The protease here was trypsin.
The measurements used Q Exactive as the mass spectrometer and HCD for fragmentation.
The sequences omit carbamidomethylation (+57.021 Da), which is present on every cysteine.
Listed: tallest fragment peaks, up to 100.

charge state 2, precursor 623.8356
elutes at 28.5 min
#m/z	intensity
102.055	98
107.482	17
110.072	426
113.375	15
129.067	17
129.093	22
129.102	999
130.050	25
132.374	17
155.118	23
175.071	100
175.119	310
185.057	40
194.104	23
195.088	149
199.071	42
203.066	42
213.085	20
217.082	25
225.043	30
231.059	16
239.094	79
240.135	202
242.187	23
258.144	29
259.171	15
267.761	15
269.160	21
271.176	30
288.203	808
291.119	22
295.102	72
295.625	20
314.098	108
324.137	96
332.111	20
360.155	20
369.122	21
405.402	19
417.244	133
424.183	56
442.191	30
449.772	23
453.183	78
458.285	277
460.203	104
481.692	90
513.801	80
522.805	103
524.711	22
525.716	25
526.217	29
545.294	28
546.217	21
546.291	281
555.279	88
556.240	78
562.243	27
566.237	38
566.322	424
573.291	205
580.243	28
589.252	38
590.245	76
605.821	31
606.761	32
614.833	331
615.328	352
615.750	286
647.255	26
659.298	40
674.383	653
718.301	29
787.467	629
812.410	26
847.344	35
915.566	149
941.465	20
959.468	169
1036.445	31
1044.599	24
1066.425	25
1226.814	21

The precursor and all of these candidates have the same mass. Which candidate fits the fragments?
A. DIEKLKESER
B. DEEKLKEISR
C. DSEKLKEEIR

C, sequence DSEKLKEEIR. Matches (b and y ions) = 2 for A, 2 for B and 16 for C.

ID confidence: 99%
Explained peaks: 288.20 = y2, 674.38 = y5, 787.47 = y6, 566.32 = y9++, 615.33 = precursor-NH3++, 614.83 = precursor-H2O++, 175.12 = y1, 546.29 = y4, 458.29 = y7++, 573.29 = b5, 240.14 = int EK-H2O, 959.47 = b8, 915.57 = y7, 417.24 = y3, 314.10 = b3-H2O, 460.20 = b4, 522.81 = y8++, 175.07 = a2, 102.06 = E immonium, 555.28 = b5-H2O, 513.80 = y8-H2O++, 203.07 = b2, 199.07 = int SE-H2O, 185.06 = b2-H2O, 442.19 = b4-H2O, 271.18 = y2-NH3, 258.14 = int EK, 545.29 = a5, 812.41 = b7-H2O, 217.08 = int SE, 1044.60 = y8, 449.77 = y7-NH3++, 242.19 = int KL, 332.11 = b3, 941.47 = b8-H2O